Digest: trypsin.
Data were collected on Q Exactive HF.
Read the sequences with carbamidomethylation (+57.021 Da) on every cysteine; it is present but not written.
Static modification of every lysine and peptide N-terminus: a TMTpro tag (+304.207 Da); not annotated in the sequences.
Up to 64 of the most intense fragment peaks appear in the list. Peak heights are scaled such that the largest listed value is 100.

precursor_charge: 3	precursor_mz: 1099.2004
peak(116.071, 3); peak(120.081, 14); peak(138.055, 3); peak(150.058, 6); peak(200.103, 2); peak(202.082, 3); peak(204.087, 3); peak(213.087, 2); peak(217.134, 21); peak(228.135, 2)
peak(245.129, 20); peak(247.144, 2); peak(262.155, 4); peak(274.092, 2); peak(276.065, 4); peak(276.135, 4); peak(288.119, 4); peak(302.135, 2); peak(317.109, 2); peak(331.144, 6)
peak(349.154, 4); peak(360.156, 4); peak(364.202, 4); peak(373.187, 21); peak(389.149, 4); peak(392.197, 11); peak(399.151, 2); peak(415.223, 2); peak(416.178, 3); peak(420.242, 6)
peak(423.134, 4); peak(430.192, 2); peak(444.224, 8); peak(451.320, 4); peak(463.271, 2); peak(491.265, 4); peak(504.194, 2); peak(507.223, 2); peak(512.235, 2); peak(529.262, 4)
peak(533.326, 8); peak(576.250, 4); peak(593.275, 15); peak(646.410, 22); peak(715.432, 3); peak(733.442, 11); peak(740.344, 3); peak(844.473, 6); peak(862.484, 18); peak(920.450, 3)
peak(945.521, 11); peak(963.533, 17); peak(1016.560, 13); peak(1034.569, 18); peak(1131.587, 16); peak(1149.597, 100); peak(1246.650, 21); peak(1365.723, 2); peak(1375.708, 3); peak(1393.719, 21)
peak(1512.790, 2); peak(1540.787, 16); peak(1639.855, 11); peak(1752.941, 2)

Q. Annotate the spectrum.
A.
m/z 150.058: y1
m/z 349.154: y3
m/z 593.275: y5
m/z 740.344: y6
m/z 420.242: b1
m/z 533.326: b2
m/z 646.410: b3
m/z 733.442: b4
m/z 862.484: b5
m/z 963.533: b6
m/z 1034.569: b7
m/z 1149.597: b8
m/z 1246.650: b9
m/z 1393.719: b10
m/z 1540.787: b11
m/z 1639.855: b12
m/z 1752.941: b13
m/z 331.144: y3-H2O
m/z 576.250: y5-NH3
m/z 715.432: b4-H2O
m/z 844.473: b5-H2O
m/z 945.521: b6-H2O
m/z 1016.560: b7-H2O
m/z 1131.587: b8-H2O
m/z 1375.708: b10-H2O
m/z 1365.723: a10
m/z 1512.790: a11
m/z 200.103: internal QA
m/z 202.082: internal NS
m/z 213.087: internal DP
m/z 217.134: internal PF-CO
m/z 228.135: internal LN
m/z 245.129: internal PF
m/z 247.144: internal FV
m/z 276.065: internal CD
m/z 276.135: internal FQ
m/z 288.119: internal TAD
m/z 302.135: internal ETA
m/z 317.109: internal NSD
m/z 360.156: internal DPF
m/z 373.187: internal PFQ
m/z 389.149: internal ICD
m/z 392.197: internal PFF
m/z 416.178: internal NSDV
m/z 423.134: internal CDF
m/z 430.192: internal LNSD
m/z 444.224: internal PFQA
m/z 491.265: internal PFFV
m/z 507.223: internal DPFF
m/z 120.081: immonium F

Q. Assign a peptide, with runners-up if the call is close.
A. DLLSETADPFFVLNSDVICDFPFQAM
Match confidence: 99%

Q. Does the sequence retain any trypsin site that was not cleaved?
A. No missed sites.

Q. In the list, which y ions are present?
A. y1, y3, y5 and y6.

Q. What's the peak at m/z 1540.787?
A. m/z 1540.787 is labelled b11, which refers to the first 11 residues (DLLSETADPFF), charge 1+.

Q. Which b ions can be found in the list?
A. b1, b2, b3, b4, b5, b6, b7, b8, b9, b10, b11, b12 and b13.